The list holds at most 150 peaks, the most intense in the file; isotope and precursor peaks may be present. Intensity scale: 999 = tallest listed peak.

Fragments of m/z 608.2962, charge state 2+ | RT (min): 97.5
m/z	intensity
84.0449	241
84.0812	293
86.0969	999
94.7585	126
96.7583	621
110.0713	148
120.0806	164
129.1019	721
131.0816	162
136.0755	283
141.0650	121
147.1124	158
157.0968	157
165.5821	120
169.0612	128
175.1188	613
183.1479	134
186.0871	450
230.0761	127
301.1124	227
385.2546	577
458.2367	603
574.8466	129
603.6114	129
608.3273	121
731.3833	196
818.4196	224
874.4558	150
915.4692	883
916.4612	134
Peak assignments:
- y1 +R, 175.12
- y3 +PI, 385.25
- y6 +SC(cam)V, 731.38
- y7 +S, 818.42
- y8 +P, 915.47
- y8²⁺, 458.24
- b2 +AN, 186.09
- b3 +D, 301.11
- b2-NH3, 169.06
- internal ND, 230.08
- immonium L/I, 86.10
Leading candidate: ANDPSSC(cam)VPIR
Reliability: fairly high
Mods: carbamidomethylation on C7 | Formula: C49H82N16O18S | Calculated mass: 1214.5714 Da | Mass error: +5.3 ppm | Explained intensity: 55% | Bonds covered: 6 of 10 | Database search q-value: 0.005

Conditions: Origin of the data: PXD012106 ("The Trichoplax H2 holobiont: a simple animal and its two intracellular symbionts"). The sample under study is from Trichoplax sp. H2. Experimental condition: material: whole animals. The digesting enzyme was trypsin. Instrument: Q Exactive; fragmentation: HCD.